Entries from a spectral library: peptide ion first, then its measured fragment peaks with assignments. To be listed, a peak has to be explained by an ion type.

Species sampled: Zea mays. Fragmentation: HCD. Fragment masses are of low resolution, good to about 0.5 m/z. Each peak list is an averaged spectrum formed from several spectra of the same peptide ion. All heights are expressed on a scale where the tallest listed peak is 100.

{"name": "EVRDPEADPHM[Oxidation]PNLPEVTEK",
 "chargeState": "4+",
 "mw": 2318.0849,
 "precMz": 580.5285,
 "masses": [147.1, 201.2, 258.2, 276.3, 351.9, 359.2, 377.3, 476.3, 477.4, 482.3, 500.3, 574.0, 587.4, 605.4, 606.4, 656.1, 702.5, 703.5, 708.4, 726.5, 753.0, 894.5, 895.5, 912.5, 913.5, 1026.6, 1027.6],
 "heights": [23, 14, 11, 12, 47, 14, 25, 31, 12, 50, 18, 16, 13, 35, 12, 9, 100, 39, 33, 16, 27, 39, 17, 77, 30, 13, 11],
 "ion": ["y1", "a2", "y2-H2O", "y2", "y6++", "y3-H2O", "y3", "y4", "y4 13C", "b4-H2O", "b4", "b10++", "y10++ or y5-H2O", "y5", "y5 13C", "y11++", "y6", "y6 13C", "b6-H2O", "b6", "b13++ or y13-H2O++", "b8-H2O", "b8-H2O 13C", "b8", "b8 13C", "y9", "y9 13C"]}
Assignment confidence: firm, 99%

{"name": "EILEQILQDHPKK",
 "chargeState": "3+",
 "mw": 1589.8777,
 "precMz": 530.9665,
 "masses": [147.1, 215.2, 243.2, 338.3, 372.3, 373.4, 433.4, 484.4, 489.8, 491.4, 509.4, 618.5, 624.5, 675.1, 752.6, 753.4, 865.6, 866.7, 978.7],
 "heights": [30, 100, 45, 17, 57, 16, 24, 12, 20, 17, 34, 30, 27, 32, 36, 13, 54, 32, 35],
 "ion": ["y1", "a2", "b2", "b3-H2O", "y3", "y3 13C", "y7++", "b8++", "y8++", "y4-H2O", "y4", "y10++", "y5", "y11++", "y6", "y6 13C", "y7", "y7 13C", "y8"]}
Assignment confidence: firm, 99%

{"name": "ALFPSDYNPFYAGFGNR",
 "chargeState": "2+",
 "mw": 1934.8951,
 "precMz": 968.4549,
 "masses": [157.1, 167.1, 185.1, 429.2, 550.3, 658.4, 802.9, 876.5, 931.4, 1028.5, 1029.5, 1305.6, 1420.7, 1507.8, 1604.7, 1605.8],
 "heights": [20, 7, 26, 8, 22, 4, 35, 20, 11, 100, 29, 18, 9, 13, 19, 22],
 "ion": ["a2 or y1-H2O", "b2-H2O", "b2", "b4", "y5", "b11++", "y14++", "y15++", "y8", "y9", "y9 13C", "y11", "y12", "y13", "y14", "y14 13C"]}
Assignment confidence: firm, 99%